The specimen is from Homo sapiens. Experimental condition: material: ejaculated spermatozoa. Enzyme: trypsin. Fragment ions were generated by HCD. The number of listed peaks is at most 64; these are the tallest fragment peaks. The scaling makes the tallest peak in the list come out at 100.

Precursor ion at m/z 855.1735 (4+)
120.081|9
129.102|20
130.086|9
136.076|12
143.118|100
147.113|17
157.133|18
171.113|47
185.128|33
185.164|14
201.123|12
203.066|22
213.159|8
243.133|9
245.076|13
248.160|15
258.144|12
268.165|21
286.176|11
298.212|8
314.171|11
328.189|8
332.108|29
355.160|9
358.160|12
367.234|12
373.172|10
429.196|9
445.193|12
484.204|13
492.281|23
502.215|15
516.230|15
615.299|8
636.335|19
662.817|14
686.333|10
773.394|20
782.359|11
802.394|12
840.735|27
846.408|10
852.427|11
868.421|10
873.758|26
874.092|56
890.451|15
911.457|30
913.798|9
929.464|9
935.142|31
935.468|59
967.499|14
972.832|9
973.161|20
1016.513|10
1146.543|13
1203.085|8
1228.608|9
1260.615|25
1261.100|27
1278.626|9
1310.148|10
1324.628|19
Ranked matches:
#1 GLSDELALVDLDEDKLKGETM[Oxidation]DLQHGSPFTK 99%
Molecular formula: C147H237N37O54S
Theoretical neutral mass: 3416.6657 Da
Precursor error: -0.2 ppm
Source protein: L-lactate dehydrogenase A-like 6B (LDHAL6B, Q9BYZ2)
Location: 92-122
Residues the ladder does not order: G1-L2, D12-L16, G18-Q24, G26-S27, P28-F29
Fragment assignments: y1 (147.113) | y2 (248.160) | y4 (492.281) | y6 (636.335) | y7 (773.394) | y14^2 (782.359) | y15^2 (846.408) | y20^2 (1146.543) | y21^2 (1203.085) | y21^3 (802.394) | y22^3 (840.735) | y23^3 (873.758) | y24^3 (911.457) | y26^3 (972.832) | b2 (171.113) | b3 (258.144) | b4 (373.172) | b5 (502.215) | b6 (615.299) | b7 (686.333) | y1-H2O (129.102) | y1-NH3 (130.086) | b4-H2O (355.160) | b5-H2O (484.204) | a2 (143.118) | internal LA-CO (157.133) | internal LA (185.128) | internal LV-CO (185.164) | internal LS (201.123) | internal SD (203.066) | internal LV (213.159) | internal EL (243.133) | internal DE (245.076) | internal LAL (298.212) | internal ELA (314.171) | internal LVD (328.189) | internal SDE (332.108) | internal DEL (358.160) | internal DELA (429.196) | internal LSDE (445.193) | immonium F (120.081) | y23^3 M+1 (874.092) | y26^3 M+1 (973.161)